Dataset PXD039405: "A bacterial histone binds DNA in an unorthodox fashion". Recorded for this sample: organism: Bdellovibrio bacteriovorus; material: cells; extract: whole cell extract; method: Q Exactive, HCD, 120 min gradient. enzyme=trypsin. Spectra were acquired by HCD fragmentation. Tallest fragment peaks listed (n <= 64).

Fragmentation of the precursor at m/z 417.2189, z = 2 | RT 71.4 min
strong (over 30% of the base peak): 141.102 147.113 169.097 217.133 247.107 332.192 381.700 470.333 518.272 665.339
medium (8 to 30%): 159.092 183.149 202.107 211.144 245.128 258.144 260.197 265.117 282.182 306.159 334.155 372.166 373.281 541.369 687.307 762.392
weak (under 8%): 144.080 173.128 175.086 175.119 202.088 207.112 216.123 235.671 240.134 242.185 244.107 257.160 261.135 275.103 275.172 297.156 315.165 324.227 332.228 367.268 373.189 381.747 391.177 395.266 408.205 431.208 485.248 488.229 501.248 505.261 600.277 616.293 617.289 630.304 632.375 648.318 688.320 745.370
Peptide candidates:
* APFWGQK: 0.99
PTMs: none
Formula: C41H56N10O9
Mass error: +0.1 ppm
Bonds covered: 6 of 6
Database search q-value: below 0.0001
Measured neutral mass: 832.423 Da
Order taken from the database: none
Annotation: 141.102 -> a2, 147.113 -> y1, 159.092 -> imm W, 169.097 -> b2, 217.133 -> internal PF-CO, 244.107 -> internal WG, 245.128 -> internal PF, 257.160 -> y2-H2O, 258.144 -> y2-NH3, 275.172 -> y2, 306.159 -> internal FW-CO, 315.165 -> y3-NH3, 332.192 -> y3, 334.155 -> internal FW, 372.166 -> internal WGQ, 373.189 -> y6-NH3²⁺, 381.700 -> y6²⁺, 391.177 -> internal FWG, 431.208 -> internal PFW, 488.229 -> internal PFWG, 501.248 -> y4-NH3, 518.272 -> y4, 648.318 -> y5-NH3, 665.339 -> y5, 745.370 -> y6-NH3, 762.392 -> y6